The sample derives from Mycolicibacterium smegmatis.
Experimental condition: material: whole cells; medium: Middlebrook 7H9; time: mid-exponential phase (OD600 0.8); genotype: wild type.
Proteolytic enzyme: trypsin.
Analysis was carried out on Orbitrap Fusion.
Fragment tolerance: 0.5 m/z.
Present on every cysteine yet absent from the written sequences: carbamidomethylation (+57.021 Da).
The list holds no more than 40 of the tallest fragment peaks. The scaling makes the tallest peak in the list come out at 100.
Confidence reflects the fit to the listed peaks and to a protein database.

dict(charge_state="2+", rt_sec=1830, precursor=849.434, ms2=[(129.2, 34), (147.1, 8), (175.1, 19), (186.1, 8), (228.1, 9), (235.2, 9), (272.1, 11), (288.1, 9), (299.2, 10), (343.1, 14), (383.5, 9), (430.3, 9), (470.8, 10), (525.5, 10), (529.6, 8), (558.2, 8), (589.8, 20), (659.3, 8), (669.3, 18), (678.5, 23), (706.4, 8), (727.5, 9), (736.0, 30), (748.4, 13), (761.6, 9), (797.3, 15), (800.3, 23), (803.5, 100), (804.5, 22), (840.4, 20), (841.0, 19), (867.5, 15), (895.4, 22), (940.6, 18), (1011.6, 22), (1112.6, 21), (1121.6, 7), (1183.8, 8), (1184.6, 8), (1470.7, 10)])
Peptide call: VKDGDATAHPEFAIAR
Conf.: high
Other candidates: -
Explained intensity: 68%; Bonds covered: 12 of 15; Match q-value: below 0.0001; Protein: CMP/dCMP deaminase, zinc-binding protein (MSMEI_3493, I7G9Z0); Location: 48-63; Protein's organism: Mycolicibacterium smegmatis; Measured neutral mass: 1696.853 Da
Ions assigned:
y1 175.1
b2 or y2-H2O 228.1
b3 343.1
y4 430.3
y8++ 470.8
a6 558.2
a7 659.3
b7-H2O 669.3
y13++ 678.5
y6 706.4
y14++ 736.0
y15++ 800.3
y7 803.5
y7 isotope 804.5
p-H2O++ 840.4
a9 867.5
b9 895.4
y8 940.6
y9 1011.6
y10 1112.6
b11 1121.6
y11 1183.8
y14 1470.7